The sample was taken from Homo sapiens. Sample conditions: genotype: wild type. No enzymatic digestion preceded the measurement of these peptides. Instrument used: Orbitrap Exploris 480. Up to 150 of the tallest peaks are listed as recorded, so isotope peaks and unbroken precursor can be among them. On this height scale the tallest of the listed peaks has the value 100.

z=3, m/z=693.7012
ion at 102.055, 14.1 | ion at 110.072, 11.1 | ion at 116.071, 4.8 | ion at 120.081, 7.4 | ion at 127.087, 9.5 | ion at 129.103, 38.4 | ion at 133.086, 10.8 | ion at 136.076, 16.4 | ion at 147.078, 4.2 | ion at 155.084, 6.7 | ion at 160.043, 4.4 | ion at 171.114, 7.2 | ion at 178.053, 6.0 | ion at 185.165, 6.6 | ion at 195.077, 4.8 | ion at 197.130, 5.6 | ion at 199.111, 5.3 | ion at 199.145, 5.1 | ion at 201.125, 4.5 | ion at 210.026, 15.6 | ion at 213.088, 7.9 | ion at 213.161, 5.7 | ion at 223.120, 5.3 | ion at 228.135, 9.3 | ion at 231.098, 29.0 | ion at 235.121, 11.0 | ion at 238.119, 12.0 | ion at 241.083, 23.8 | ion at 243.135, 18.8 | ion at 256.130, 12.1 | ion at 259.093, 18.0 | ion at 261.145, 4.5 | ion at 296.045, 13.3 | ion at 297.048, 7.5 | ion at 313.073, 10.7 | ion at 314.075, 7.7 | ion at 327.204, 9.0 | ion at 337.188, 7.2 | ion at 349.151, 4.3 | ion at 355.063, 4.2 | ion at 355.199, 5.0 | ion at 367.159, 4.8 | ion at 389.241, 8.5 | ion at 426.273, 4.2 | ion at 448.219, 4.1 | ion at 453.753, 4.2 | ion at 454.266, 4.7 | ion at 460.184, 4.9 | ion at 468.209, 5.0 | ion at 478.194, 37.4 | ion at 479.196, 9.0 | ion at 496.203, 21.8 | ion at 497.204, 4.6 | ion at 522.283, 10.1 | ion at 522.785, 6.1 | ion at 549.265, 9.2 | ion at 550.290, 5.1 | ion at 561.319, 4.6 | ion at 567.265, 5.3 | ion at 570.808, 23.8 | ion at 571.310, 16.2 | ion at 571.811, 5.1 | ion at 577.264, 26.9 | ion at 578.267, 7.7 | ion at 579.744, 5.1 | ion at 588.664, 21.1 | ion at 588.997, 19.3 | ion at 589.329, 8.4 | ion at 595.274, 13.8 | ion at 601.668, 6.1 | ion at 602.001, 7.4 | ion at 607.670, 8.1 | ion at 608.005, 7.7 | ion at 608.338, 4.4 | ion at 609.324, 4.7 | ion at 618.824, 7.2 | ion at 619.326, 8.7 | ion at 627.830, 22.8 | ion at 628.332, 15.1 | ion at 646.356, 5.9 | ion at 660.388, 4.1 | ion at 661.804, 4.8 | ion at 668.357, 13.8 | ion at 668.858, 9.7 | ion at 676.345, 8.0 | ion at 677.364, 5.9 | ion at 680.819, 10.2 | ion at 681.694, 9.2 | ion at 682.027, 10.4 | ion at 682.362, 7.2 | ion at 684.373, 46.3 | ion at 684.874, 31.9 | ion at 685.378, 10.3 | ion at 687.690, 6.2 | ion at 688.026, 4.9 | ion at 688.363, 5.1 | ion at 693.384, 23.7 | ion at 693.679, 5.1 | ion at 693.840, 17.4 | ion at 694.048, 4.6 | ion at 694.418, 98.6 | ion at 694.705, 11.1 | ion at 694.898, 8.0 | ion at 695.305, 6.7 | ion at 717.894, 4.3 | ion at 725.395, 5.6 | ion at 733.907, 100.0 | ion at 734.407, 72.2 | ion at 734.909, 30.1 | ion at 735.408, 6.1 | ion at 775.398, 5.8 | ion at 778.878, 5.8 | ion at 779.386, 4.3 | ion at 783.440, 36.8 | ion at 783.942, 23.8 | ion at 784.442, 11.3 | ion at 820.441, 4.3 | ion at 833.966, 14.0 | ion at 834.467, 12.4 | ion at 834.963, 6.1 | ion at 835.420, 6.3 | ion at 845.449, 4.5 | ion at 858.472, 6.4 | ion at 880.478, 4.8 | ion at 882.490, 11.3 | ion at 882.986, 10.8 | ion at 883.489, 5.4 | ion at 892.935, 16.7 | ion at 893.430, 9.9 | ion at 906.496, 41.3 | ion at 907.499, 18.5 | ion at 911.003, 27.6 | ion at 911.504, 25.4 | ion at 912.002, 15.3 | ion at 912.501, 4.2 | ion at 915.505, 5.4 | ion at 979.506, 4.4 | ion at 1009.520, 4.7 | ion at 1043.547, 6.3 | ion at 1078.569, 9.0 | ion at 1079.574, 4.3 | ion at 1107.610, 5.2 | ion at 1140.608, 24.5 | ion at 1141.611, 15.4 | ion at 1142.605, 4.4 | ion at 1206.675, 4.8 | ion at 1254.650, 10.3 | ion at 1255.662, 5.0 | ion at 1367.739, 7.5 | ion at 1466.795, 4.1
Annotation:
ion	m/z
y2 +EI	261.145
y3 +K	389.241
y5 +GY	609.324
y8 +PSL	906.496
y8^2	453.753
y9 +H	1043.547
y9^2	522.283
y10 +P	1140.608
y10^2	570.808
y11 +N	1254.650
y11^2	627.830
y12 +L	1367.739
y12^2	684.373
y13 +V	1466.795
y13^2	733.907
y14^2 +V	783.440
y15^2 +T	833.966
y16^2 +P	882.490
y16^3	588.664
y17^2 +G	911.003
y17^3	607.670
b2 +EE	259.093
y2-H2O	243.135
y11-H2O^2	618.824
y13-NH3^2	725.395
b2-H2O	241.083
b5-H2O	496.203
b6-H2O	595.274
a1	102.055
a2	231.098
precursor-H2O^3	687.690
int LG	171.114
int VL-CO	185.165
int VV	199.145
int TV	201.125
int VL	213.161
int LN	228.135
int PH	235.121
int GPT-H2O	238.119
int GPT	256.130
int VLN	327.204
int GPTV	355.199
int VVLN	426.273
int PSLGYK	646.356
imm(H)	110.072
imm(Y)	136.076
b5-H2O+i	497.204
y9^2+i	522.785
y10^2+i	571.310
y10^2+2i	571.811
y16^3+i	588.997
y16^3+2i	589.329
y17^3+i	608.005
y17^3+2i	608.338
y11-H2O^2+i	619.326
y11^2+i	628.332
y12^2+i	684.874
y12^2+2i	685.378
precursor-H2O^3+i	688.026
precursor-H2O^3+2i	688.363
y13^2+i	734.407
y13^2+2i	734.909
y13^2+3i	735.408
y14^2+i	783.942
y14^2+2i	784.442
y15^2+i	834.467
y15^2+2i	834.963
y16^2+i	882.986
y16^2+2i	883.489
y8+i	907.499
y17^2+i	911.504
y17^2+2i	912.002
y17^2+3i	912.501
y10+i	1141.611
y10+2i	1142.605
y11+i	1255.662
Shortlist:
#1 EEGPTVVLNPHPSLGYKEI: 99%
Mods: none
Elemental formula: C94H147N23O30
Error: +6.4 ppm
Matched intensity: 62%
Cleavages seen: 13 of 18
Species: Homo sapiens
Order not shown by the fragments: P12-L14, G15-Y16, E18-I19